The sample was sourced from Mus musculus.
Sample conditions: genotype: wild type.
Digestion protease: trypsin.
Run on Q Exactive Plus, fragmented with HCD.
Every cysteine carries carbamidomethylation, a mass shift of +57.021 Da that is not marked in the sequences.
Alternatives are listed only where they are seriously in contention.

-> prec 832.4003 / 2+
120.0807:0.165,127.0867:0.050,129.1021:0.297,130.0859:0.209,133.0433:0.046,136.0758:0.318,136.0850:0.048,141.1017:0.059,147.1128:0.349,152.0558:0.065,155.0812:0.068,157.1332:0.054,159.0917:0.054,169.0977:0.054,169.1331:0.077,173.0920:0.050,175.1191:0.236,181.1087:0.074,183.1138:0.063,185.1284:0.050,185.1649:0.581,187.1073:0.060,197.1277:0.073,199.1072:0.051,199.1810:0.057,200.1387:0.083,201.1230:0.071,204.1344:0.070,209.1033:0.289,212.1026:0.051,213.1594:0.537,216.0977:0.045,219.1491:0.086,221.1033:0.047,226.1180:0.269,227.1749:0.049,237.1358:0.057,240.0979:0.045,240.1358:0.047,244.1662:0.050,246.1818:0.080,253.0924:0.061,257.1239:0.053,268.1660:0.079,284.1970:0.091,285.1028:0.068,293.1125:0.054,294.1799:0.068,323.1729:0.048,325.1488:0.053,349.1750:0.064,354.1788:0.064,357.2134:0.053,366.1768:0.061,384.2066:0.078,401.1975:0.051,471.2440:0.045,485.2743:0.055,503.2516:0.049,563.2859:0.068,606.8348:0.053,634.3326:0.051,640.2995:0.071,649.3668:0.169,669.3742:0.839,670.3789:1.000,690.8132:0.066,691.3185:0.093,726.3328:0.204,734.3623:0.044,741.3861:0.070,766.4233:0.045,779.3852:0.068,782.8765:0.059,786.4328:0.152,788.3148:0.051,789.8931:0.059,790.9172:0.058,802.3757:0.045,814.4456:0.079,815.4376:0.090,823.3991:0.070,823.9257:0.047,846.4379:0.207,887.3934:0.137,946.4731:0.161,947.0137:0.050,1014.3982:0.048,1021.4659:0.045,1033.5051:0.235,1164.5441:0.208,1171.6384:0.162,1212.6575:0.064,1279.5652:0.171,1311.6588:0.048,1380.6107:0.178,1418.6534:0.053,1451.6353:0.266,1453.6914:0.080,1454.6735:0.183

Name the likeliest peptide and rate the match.
VLATDMSCHFQQVK
Match confidence: near certain, 99%

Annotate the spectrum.
120.0807 immonium F | 129.1021 y(1)-H2O | 130.0859 y(1)-NH3 | 133.0433 immonium C(cam) | 147.1128 y(1) | 185.1649 a(2) | 213.1594 b(2) | 246.1818 y(2) | 284.1970 b(3) | 357.2134 y(3)-NH3 | 485.2743 y(4)-NH3 | 649.3668 y(5) | 690.8132 y(11)++ | 691.3185 y(11)++ isotope | 726.3328 y(12)++ | 782.8765 y(13)++ | 786.4328 y(6) | 823.3991 precursor-H2O++ | 946.4731 y(7) | 1033.5051 y(8) | 1164.5441 y(9) | 1279.5652 y(10) | 1380.6107 y(11) | 1418.6534 b(12) | 1451.6353 y(12)

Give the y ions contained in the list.
y1, y2, y5, y6, y7, y8, y9, y10, y11, y12 and y13.